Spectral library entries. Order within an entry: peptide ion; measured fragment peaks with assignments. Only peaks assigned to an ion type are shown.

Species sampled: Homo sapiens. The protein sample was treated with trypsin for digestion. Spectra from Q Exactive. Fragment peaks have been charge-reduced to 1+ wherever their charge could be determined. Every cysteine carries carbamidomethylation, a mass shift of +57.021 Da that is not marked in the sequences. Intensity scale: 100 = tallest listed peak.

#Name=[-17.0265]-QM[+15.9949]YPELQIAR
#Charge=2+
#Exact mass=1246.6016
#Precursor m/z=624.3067
M/Z,Intensity,assignment
826.476,100,y7
136.076,78,immonium Y
259.075,53,b2
227.103,29,internal-PE
600.383,25,y5
729.425,20,y6
487.300,18,y4
195.077,17,b2-CH4SO
175.119,15,y1
359.239,15,y3
199.108,14,internal-PE-CO
246.155,11,y2
989.532,11,y8
340.186,9,internal-PEL
102.055,4,immonium E
394.143,4,a3
422.137,4,b3
101.072,4,immonium Q
104.053,2,immonium M
242.151,2,internal-LQ
Confidence in the match: very high

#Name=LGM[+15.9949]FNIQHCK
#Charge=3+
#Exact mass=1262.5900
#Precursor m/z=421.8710
M/Z,Intensity,assignment
104.053,100,immonium M
120.081,68,immonium F
307.142,62,y2
444.202,54,y3
946.462,42,y7
799.386,33,y6
110.071,31,immonium H
572.260,30,y4
129.102,30,y1-H2O
685.344,24,y5
555.239,20,y4-NH3
171.113,20,b2
473.732,20,y7++
101.071,19,immonium Q
143.118,12,a2
147.112,11,y1
130.086,11,y1-NH3
554.249,10,y4-H2O
782.357,7,y6-NH3
289.134,7,y2-H2O
318.148,6,b3
929.425,6,y7-NH3
Confidence in the match: very high

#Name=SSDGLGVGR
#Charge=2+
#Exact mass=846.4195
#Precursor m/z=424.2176
M/Z,Intensity,assignment
86.097,100,immonium L/I
60.045,91,a1
388.229,90,y4
147.076,81,a2
558.336,70,y6
72.081,57,immonium V
175.071,51,b2
673.365,49,y7
175.119,28,y1
232.140,17,y2
157.061,17,b2-H2O
272.087,15,b3-H2O
88.040,7,immonium D
347.120,7,b4
260.085,6,internal-SDG
215.113,6,y2-NH3
331.211,5,y3
501.313,5,y5
112.087,4,immonium R-NH3
Confidence in the match: very high